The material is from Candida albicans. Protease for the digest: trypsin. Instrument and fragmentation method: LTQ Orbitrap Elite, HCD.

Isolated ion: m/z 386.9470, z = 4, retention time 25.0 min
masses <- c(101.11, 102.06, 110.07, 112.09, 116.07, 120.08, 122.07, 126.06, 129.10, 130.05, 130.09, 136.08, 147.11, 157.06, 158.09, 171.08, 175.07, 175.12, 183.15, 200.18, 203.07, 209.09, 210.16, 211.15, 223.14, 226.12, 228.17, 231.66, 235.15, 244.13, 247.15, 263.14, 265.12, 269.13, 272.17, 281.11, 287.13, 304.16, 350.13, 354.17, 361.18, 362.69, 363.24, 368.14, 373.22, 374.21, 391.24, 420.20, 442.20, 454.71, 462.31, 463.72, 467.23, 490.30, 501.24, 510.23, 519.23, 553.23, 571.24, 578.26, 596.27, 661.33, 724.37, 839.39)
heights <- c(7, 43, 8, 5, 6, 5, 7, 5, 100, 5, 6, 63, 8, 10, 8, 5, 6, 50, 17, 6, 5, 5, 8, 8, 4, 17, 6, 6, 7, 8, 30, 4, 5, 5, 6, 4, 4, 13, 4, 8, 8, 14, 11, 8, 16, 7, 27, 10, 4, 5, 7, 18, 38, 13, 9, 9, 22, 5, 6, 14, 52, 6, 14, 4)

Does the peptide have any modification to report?
No reportable modification.

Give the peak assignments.
y1 +R at 175.12, y2 +E at 304.16, y3 +Y at 467.23, y4 +E at 596.27, y5 +K at 724.37, y5^2 at 362.69, y6 +D at 839.39, y6^2 at 420.20, y7^2 +S at 463.72, b2 +KV at 228.17, b3 +Y at 391.24, b4 +V at 490.30, y1-NH3 at 158.09, y2-NH3 at 287.13, y4-H2O at 578.26, y5-NH3^2 at 354.17, y7-H2O^2 at 454.71, y8-H2O^2 at 519.23, b2-H2O at 210.16, b2-NH3 at 211.15, b3-H2O at 373.22, b3-NH3 at 374.21, a1 at 101.11, a2 at 200.18, a3 at 363.24, a4 at 462.31, int. SD-CO at 175.07, int. SD at 203.07, int. VY-CO at 235.15, int. DK at 244.13, int. VY at 263.14, immonium E at 102.06, immonium R-NH3 at 112.09, immonium Y at 136.08

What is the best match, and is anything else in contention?
KVYVESDKEYER
Reliability: almost certain

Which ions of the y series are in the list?
y1, y2, y3, y4, y5, y6 and y7.